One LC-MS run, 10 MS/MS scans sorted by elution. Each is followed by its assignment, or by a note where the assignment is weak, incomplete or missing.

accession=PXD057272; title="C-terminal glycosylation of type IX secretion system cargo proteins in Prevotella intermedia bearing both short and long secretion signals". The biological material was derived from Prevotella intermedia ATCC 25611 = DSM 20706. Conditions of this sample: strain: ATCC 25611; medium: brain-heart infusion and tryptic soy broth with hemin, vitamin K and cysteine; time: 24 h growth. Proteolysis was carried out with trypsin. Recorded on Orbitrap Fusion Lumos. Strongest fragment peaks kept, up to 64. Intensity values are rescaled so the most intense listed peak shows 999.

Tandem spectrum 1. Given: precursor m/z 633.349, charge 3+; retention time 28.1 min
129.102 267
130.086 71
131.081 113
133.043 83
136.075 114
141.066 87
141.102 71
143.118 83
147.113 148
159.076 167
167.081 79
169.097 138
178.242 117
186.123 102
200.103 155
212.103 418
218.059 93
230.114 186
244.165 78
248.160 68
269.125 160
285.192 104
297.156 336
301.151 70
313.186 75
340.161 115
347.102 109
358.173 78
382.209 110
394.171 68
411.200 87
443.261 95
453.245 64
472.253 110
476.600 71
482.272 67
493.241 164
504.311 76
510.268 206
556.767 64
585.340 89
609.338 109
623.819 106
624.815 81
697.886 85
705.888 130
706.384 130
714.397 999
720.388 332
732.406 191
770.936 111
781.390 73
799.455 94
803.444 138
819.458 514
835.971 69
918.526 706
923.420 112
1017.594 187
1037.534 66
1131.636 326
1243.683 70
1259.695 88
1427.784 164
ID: ASAAGLPAQNVVVSEK(cam)ATK - 75%
Labelled peaks: 714.397 = y13++; 918.526 = y8; 819.458 = y7; 212.103 = b3-H2O; 297.156 = int PAQ; 720.388 = y6; 1131.636 = y10; 129.102 = y1-H2O; 510.268 = int PAQNV; 1017.594 = y9; 230.114 = b3; 159.076 = b2; 1427.784 = y13; 200.103 = int AQ; 147.113 = y1; 169.097 = int PA; 706.384 = y13-NH3++ 13C; 705.888 = y13-NH3++; 340.161 = b5-H2O; 131.081 = a2; 770.936 = y14++; 609.338 = int PAQNVV; 799.455 = y15++; 1259.695 = y11; 411.200 = int PAQN; 141.066 = b2-H2O; 358.173 = b5; 504.311 = y4; 313.186 = int NVV; 130.086 = y1-NH3; 141.102 = int PA-CO; 301.151 = b4; 248.160 = y2; 453.245 = b6-H2O

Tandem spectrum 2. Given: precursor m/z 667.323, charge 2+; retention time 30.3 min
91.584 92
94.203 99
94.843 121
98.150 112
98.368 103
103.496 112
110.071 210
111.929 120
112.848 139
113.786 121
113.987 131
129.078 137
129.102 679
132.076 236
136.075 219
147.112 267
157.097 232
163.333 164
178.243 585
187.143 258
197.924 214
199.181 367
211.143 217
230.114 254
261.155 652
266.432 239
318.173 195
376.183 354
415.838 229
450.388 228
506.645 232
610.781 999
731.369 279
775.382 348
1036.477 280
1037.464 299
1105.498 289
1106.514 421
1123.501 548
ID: LPSSW(diox)GNAIDNK - 85%
Cleavages seen: 7 of 11
Labelled peaks: 610.781 = y11++; 129.102 = y1-H2O; 261.155 = y2; 1123.501 = y10; 376.183 = y3; 1105.498 = y10-H2O; 1036.477 = y9; 731.369 = y7; 147.112 = y1; 211.143 = b2

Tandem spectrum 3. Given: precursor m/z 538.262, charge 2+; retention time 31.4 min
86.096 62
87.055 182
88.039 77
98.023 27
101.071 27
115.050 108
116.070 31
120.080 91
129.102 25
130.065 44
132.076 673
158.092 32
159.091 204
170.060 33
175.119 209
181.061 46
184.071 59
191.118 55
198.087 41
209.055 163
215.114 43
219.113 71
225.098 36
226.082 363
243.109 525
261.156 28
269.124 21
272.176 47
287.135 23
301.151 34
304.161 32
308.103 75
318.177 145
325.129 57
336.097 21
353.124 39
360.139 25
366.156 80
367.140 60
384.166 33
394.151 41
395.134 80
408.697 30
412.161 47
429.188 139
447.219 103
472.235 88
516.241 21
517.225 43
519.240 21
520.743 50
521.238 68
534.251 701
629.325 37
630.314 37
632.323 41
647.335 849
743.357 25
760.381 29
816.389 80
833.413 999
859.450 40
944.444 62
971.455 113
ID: NQWLSEE(me)R - 70%; or NQWLSE(me)ER - 15%
These differ only in where the modification sits.
Labelled peaks for the leading candidate: 833.413 = y6; 647.335 = y5; 534.251 = y4; 243.109 = b2; 226.082 = b2-NH3; 175.119 = y1; 159.091 = imm W; 87.055 = a1; 318.177 = y2; 429.188 = b3; 447.219 = y3; 472.235 = y7-H2O++; 816.389 = y6-NH3; 944.444 = y7-NH3; 86.096 = imm L/I; 412.161 = b3-NH3; 517.225 = y4-NH3; 215.114 = a2; 629.325 = y5-H2O; 630.314 = y5-NH3; 225.098 = b2-H2O; 301.151 = y2-NH3; 158.092 = y1-NH3; 408.697 = y6-NH3++; 101.071 = imm Q; 360.139 = int SEE(me); 516.241 = y4-H2O

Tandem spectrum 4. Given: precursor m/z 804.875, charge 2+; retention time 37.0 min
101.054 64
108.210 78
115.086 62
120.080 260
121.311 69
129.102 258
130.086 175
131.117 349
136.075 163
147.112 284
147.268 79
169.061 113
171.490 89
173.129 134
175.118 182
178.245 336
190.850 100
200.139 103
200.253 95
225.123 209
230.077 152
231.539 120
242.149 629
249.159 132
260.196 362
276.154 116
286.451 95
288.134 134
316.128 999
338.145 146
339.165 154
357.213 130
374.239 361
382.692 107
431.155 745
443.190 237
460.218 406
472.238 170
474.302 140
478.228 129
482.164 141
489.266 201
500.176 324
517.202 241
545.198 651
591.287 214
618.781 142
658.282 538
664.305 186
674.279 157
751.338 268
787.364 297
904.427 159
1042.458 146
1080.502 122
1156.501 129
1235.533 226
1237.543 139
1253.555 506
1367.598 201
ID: LQNPNGSFSWW(ox)EK - 75%
Labelled peaks: 242.149 = b2; 1253.555 = y10; 460.218 = y3-H2O; 147.112 = y1; 751.338 = y5; 120.080 = imm F; 129.102 = y1-H2O; 1235.533 = y10-H2O; 225.123 = b2-NH3; 1367.598 = y11; 664.305 = y4; 130.086 = y1-NH3; 339.165 = b3-NH3; 1042.458 = y8; 478.228 = y3; 1156.501 = y9; 276.154 = y2

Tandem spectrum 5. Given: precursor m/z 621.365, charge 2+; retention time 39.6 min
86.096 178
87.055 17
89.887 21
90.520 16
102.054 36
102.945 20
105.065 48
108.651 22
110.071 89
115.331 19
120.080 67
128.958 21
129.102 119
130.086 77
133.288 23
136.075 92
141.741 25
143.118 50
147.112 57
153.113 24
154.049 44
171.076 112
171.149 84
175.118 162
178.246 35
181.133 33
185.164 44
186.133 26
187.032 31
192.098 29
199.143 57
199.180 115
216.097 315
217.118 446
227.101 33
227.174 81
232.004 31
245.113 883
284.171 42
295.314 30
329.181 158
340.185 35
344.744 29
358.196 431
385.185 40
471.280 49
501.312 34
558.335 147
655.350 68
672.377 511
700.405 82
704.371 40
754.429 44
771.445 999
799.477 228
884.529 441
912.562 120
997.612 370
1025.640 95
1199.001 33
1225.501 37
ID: E(me)TLLPHVKYK - 35%; or TE(me)LLPHVKYK - 5%
The order of two neighbouring residues is in doubt.
Labelled peaks for the leading candidate: 771.445 = y6; 245.113 = b2; 217.118 = a2; 884.529 = y7; 358.196 = b3; 997.612 = y8; 86.096 = imm L/I; 129.102 = y1-H2O; 199.180 = int LL-CO; 136.075 = imm Y; 110.071 = imm H; 227.174 = int LL; 130.086 = y1-NH3; 147.112 = y1; 471.280 = b4; 754.429 = y6-NH3; 340.185 = b3-H2O; 227.101 = b2-H2O

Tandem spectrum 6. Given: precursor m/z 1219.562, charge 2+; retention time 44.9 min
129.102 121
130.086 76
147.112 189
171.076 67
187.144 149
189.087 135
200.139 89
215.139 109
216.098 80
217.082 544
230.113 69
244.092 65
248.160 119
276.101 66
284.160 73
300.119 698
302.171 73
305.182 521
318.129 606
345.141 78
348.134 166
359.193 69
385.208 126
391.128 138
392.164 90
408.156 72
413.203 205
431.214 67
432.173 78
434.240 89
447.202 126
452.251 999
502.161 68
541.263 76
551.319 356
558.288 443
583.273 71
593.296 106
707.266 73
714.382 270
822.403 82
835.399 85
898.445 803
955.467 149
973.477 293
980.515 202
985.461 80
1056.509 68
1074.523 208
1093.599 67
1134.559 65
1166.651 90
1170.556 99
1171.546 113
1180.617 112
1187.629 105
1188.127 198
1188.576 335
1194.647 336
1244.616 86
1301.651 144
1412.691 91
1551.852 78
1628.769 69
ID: SETISTQDM(ox)QLNTGW(ox)YVFGTK - 75%
Labelled peaks: 452.251 = y4; 898.445 = y7-H2O; 300.119 = b3-H2O; 318.129 = b3; 217.082 = b2; 305.182 = y3; 551.319 = y5; 1188.576 = y10; 973.477 = y8; 714.382 = y6; 1074.523 = y9; 413.203 = b4-H2O; 147.112 = y1; 187.144 = int TI-CO; 955.467 = y8-H2O; 1301.651 = y11; 391.128 = int QDM(ox); 189.087 = a2; 129.102 = y1-H2O; 248.160 = y2; 1171.546 = y10-NH3; 215.139 = int TI; 1170.556 = y10-H2O; 1412.691 = y12-NH3; 434.240 = y4-H2O; 216.098 = int NT; 345.141 = int TQD; 432.173 = int STQD; 130.086 = y1-NH3; 302.171 = int TIS; 284.160 = int TIS-H2O; 230.113 = int TQ; 1056.509 = y9-H2O; 431.214 = b4; 276.101 = int M(ox)Q; 244.092 = int QD

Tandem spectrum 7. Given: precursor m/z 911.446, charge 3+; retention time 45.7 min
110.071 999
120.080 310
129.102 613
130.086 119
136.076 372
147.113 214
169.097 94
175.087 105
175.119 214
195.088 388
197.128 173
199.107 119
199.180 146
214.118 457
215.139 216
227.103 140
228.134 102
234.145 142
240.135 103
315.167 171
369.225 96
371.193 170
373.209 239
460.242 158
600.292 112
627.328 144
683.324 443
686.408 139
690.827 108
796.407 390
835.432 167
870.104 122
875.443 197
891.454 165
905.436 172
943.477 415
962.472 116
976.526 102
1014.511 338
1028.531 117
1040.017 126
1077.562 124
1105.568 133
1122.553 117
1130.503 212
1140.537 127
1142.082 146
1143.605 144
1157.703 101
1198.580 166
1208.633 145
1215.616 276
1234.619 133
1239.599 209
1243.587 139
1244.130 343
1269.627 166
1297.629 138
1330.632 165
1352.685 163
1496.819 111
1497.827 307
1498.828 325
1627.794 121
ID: EIQFHPTTDAVLHIDFYEVNESK - 90%
Cleavages seen: 9 of 22 | From protein: Large ribosomal subunit protein bL25 (rplY, A0A1P8JK08)
Labelled peaks: 110.071 = imm H; 129.102 = y1-H2O; 136.076 = imm Y; 1014.511 = b17++; 120.080 = imm F; 215.139 = a2; 147.113 = y1; 1130.503 = y9; 1239.599 = b11; 905.436 = p-H2O+++; 371.193 = b3; 1352.685 = b12; 234.145 = y2; 1243.587 = y10; 1140.537 = b10; 130.086 = y1-NH3; 690.827 = y11++

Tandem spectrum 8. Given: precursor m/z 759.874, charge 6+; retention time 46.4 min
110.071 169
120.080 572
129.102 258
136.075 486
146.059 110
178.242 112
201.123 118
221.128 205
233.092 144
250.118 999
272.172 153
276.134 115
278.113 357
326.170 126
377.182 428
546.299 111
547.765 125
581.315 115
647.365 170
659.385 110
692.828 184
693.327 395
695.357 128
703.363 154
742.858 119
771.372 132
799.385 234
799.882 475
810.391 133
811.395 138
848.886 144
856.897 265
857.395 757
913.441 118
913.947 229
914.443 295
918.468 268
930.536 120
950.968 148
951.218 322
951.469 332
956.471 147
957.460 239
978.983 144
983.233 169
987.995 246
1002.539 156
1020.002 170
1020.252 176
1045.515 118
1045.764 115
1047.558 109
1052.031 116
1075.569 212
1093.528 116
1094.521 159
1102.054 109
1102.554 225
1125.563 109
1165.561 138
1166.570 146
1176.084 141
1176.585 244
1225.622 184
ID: NYATFQPYVRYTFVHSKYVDAFIDGGVGYTHFNNAHTPR via the M+1 peak - 45%; or NYATFQPYVRYTFVHSKYVDAFIDGGVGYTHFN(deam)NAHTPR - 10%
A deamidated peptide is hard to tell from a heavier isotope of the unmodified one.
Labelled peaks for the leading candidate: 250.118 = a2; 120.080 = imm F; 136.075 = imm Y; 377.182 = int TFQ; 278.113 = b2; 110.071 = imm H; 272.172 = y2; 956.471 = y8; 695.357 = y6; 1052.031 = b17++; 1093.528 = y9; 581.315 = y5

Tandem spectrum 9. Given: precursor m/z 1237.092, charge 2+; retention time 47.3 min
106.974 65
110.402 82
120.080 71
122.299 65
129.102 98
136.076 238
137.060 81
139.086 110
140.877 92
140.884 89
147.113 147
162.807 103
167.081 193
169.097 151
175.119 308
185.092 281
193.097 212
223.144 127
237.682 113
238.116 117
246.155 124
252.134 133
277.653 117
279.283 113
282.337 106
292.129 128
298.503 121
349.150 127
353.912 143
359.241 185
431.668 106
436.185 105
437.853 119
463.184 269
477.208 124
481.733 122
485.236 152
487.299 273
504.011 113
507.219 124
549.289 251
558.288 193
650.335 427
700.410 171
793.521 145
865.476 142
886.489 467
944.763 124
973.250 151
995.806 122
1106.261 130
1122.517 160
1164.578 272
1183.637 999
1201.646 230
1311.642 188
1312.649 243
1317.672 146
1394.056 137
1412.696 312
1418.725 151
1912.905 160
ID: GYQQTEMNTTDW(ox)IWNVQLAR via the M+3 peak - 80%; or GYQQTEM(ox)NTTDWIWNVQLAR via the M+3 peak - 5%
These differ only in where the modification sits.
Labelled peaks for the leading candidate: 886.489 = y7; 175.119 = y1; 487.299 = y4; 136.076 = imm Y; 1201.646 = y9; 193.097 = a2; 359.241 = y3; 700.410 = y6; 349.150 = b3; 246.155 = y2; 477.208 = b4

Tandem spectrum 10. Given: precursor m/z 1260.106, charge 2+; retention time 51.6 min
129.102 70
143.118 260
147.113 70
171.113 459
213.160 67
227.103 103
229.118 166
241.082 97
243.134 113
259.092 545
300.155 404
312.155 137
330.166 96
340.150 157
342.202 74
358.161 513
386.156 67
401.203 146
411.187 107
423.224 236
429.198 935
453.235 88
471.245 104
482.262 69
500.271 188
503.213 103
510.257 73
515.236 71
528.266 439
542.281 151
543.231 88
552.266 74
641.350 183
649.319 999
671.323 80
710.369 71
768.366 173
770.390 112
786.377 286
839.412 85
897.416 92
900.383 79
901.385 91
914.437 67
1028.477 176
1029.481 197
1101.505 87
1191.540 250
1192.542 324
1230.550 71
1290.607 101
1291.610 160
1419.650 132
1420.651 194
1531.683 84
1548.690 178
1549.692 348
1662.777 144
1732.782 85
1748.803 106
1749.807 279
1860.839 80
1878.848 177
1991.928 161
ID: none found